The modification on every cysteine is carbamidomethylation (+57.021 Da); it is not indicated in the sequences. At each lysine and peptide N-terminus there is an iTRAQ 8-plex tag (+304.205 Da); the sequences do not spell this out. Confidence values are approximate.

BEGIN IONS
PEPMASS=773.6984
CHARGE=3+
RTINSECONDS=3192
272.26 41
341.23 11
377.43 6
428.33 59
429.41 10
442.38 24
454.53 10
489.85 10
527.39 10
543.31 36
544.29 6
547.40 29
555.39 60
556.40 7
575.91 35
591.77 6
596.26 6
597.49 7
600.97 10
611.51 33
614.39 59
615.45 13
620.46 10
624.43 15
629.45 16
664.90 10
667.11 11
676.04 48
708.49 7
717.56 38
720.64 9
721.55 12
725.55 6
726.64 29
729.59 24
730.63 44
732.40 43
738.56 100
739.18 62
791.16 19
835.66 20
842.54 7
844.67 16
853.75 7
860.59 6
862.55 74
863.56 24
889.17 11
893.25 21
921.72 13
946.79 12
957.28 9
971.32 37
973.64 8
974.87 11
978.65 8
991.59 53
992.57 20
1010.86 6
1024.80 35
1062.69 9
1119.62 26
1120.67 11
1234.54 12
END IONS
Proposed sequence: HLCEPGADGSETFADGVPR (probable, 90%)
Molecular formula: C91[13C]7H151N28[15N]O34S; Monoisotopic mass: 2318.0904 Da; Error: -7.3 ppm; Matched intensity: 52%; Cleavages seen: 10 of 18; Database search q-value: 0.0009; Precursor neutral mass: 2318.073 Da; Order not shown by the fragments: C3-E4, P5-S10, T12-F13, P18-R19
Fragment assignments: y2 272.26, y4 428.33, y4 isotope 429.41, b1 442.38, a2 527.39, y5 543.31, y5 isotope 544.29, b2 555.39, b2 isotope 556.40, y6-NH3 597.49, y6 614.39, y6 isotope 615.45, b10 2+ 664.90, b11-H2O 2+ 720.64, b11 2+ or y15-H2O 2+ 729.59, y15 2+ 738.56, b13-H2O 2+ or b4 844.67, b13 2+ 853.75, y8 862.55, y8 isotope 863.56, b14 2+ 889.17, b15 2+ 946.79, y9-H2O 973.64, b16 2+ 974.87, y9 991.59, y9 isotope 992.57, b17 2+ 1024.80

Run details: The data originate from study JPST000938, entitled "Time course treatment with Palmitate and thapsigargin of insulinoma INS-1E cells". Sample organism: Rattus rattus. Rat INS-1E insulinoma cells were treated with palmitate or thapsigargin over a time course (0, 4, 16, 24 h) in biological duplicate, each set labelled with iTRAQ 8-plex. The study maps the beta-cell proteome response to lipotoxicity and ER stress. Conditions of this sample: material: INS-1E insulinoma cells; strain: INS-1E. Protein cleavage by trypsin. Instrument used: LTQ Orbitrap Velos. Fragmentation used: CID. MS2 resolution: low (0.5 m/z tolerance).